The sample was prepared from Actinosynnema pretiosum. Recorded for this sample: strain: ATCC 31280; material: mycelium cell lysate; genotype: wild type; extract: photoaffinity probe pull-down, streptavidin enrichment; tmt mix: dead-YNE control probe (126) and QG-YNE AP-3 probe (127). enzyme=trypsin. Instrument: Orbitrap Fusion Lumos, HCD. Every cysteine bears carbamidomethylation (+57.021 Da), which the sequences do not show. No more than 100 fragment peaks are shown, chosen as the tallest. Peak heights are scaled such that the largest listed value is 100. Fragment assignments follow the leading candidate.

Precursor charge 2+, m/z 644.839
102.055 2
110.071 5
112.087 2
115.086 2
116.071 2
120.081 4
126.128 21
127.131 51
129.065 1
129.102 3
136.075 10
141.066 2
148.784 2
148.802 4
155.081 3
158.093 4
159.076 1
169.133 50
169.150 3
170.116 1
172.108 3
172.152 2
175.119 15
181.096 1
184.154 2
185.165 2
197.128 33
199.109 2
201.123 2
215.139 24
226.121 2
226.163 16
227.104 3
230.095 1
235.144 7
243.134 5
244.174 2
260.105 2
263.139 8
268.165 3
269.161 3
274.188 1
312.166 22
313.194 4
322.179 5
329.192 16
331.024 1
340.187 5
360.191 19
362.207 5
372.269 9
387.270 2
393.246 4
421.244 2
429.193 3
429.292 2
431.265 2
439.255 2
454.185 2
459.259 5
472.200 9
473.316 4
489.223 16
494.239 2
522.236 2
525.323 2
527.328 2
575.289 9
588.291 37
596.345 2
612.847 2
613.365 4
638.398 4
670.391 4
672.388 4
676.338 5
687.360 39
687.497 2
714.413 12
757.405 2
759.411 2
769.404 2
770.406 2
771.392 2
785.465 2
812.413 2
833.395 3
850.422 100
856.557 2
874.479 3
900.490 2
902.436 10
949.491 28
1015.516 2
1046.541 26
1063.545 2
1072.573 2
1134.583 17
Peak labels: y1 +R = 175.119 | y3 +PG = 329.192 | y4 +C = 489.223 | y5 +V = 588.291 | y6 +V = 687.360 | y7 +Y = 850.422 | y8 +V = 949.491 | y9 +P = 1046.541 | b2 +EL = 243.134 | b3 +P = 340.187 | b4 +V = 439.255 | y1-NH3 = 158.093 | y3-NH3 = 312.166 | y4-NH3 = 472.200 | y7-NH3 = 833.395 | b3-H2O = 322.179 | b4-H2O = 421.244 | a1 = 102.055 | a2 = 215.139 | internal PG = 155.081 | internal PV-CO = 169.133 | internal PV = 197.128 | internal VY-CO = 235.144 | internal VC = 260.105 | internal VY = 263.139 | internal PVY = 360.191 | internal VYV = 362.207 | internal PVYV = 459.259 | internal YVVC = 522.236 | R-NH3 immonium = 112.087 | Y immonium = 136.075
Matches:
#1 ELPVYVVCPGR: 0.99
Modifications: only the fixed ones | Intensity explained: 64% | Bonds covered: 8 of 10 | Neutral mass: 1287.663 Da | Order taken from the database: E1-L2, P9-G10